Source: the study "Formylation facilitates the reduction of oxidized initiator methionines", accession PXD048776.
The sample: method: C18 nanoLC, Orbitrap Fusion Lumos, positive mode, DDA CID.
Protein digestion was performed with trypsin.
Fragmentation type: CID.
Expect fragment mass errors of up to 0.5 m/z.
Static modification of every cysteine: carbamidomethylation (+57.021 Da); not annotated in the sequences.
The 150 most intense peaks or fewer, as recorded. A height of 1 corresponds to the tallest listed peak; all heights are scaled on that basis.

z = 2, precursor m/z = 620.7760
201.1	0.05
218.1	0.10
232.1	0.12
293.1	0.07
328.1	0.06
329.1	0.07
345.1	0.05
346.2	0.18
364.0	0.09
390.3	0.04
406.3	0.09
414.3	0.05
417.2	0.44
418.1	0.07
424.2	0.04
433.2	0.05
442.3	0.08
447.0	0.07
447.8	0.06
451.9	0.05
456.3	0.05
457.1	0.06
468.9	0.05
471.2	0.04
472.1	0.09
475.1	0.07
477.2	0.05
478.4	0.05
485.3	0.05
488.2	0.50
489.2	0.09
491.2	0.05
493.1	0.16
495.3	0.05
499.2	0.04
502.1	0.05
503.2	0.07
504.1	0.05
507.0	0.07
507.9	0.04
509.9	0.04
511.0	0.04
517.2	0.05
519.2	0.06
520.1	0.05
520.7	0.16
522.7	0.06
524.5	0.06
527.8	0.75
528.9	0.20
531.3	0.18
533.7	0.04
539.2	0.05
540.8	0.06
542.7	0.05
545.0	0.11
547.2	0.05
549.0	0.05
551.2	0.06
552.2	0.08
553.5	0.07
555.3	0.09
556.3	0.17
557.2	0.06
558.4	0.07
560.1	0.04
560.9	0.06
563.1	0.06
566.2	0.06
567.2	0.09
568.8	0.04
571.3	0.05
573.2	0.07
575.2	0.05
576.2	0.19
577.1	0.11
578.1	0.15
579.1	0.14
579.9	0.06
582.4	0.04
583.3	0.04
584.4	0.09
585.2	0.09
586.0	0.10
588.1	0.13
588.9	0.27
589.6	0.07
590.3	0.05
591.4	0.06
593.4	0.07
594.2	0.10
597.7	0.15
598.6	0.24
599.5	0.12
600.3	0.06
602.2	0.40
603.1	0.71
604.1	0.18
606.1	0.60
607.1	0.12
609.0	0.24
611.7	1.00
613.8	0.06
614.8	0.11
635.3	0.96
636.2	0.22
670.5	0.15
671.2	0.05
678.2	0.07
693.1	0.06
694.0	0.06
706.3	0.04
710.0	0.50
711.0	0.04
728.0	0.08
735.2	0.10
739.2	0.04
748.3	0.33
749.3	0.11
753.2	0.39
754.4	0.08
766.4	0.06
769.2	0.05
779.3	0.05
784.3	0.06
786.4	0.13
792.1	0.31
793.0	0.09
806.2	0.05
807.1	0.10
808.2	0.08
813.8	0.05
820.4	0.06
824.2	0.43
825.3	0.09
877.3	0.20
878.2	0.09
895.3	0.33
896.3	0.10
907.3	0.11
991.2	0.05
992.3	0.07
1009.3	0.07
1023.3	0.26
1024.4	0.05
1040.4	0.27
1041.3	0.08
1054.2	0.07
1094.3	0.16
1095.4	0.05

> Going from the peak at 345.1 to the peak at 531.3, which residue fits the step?
The gap equals 186.2 and corresponds to tryptophan (W), which has a residue mass of 186.1.

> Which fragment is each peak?
y2 +GR	232.1
y3 +L	345.1
y4 +W	531.3
y6 +NM(ox)	792.1
y7 +D	907.3
y8^2 +M(ox)	527.8
prec-H2O^2	611.7
y6+i	793.0

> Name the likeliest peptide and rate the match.
1. SVM(ox)DNM(ox)WLGR [very high, 99%]

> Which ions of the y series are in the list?
y2, y3, y4, y6, y7 and y8.

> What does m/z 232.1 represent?
That peak, m/z 232.1, is y2: the last 2 residues (GR), charge 1+.

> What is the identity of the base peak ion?
At m/z 611.7 the ion is prec-H2O^2, which denotes the whole peptide after loss of water.